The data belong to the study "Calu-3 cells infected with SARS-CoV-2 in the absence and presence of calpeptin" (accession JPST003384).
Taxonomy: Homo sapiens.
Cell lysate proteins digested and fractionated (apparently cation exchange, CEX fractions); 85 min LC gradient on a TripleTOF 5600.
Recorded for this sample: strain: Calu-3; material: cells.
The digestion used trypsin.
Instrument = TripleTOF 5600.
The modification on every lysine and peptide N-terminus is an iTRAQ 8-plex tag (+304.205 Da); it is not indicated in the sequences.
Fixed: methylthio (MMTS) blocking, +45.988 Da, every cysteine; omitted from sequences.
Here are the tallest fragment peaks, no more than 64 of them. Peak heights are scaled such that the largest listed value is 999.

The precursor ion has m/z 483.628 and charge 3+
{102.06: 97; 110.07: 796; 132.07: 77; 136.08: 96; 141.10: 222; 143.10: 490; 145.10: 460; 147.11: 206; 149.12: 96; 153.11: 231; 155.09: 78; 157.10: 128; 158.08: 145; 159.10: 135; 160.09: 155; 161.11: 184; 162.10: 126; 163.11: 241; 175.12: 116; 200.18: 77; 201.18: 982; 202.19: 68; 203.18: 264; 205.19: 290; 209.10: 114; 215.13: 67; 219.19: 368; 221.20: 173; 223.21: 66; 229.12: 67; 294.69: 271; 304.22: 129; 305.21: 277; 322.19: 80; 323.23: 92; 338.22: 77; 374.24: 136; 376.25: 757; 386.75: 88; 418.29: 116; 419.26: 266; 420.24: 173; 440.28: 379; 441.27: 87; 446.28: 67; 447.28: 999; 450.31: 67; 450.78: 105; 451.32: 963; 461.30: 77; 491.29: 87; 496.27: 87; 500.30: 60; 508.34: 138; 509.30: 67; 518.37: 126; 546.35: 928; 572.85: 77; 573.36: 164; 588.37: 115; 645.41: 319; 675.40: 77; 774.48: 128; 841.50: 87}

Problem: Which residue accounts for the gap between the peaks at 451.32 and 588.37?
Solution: For a gap of 137.05, the match is histidine (H), with residue mass 137.06.

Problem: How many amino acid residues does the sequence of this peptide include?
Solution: Residues: 8.

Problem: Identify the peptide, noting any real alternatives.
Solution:
* AAVVESHK, very high, 99%

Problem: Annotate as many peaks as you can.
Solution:
102.06  Imm-E
110.07  Imm-H
294.69  y2 2+
305.21  whole tag
376.25  b1
447.28  b2
451.32  y1
518.37  a3
546.35  b3
588.37  y2
645.41  b4
675.40  y3

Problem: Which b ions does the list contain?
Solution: b1, b2, b3 and b4.

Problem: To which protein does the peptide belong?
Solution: Glutathione reductase, mitochondrial (GSR, P00390), residues 90 to 97.

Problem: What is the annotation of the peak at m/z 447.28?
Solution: The peak at m/z 447.28 comes from b2, that is, the first 2 residues (AA), charge 1+.